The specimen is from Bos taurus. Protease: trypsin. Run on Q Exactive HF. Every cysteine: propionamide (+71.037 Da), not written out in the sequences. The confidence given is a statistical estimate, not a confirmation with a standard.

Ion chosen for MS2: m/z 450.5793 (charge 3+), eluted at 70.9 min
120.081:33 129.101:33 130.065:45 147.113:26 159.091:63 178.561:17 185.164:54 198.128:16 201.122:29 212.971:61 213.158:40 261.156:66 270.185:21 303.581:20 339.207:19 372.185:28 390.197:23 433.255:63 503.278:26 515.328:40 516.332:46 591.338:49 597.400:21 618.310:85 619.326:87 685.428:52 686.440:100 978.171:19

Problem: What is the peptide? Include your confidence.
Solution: RLYWLDIENK 0.99

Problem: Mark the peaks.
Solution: 129.101 y1-H2O+; 147.113 y1+; 159.091 immonium W; 261.156 y2+; 372.185 y3-H2O+; 390.197 y3+; 433.255 b3+; 503.278 y4+; 591.338 a4+; 618.310 y5+; 619.326 b4+

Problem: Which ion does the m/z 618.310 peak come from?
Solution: That's y5+ at m/z 618.310, in other words the last 5 residues (DIENK), charge 1+.

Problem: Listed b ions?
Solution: b3 and b4.

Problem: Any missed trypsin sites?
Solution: 1 altogether: after R1.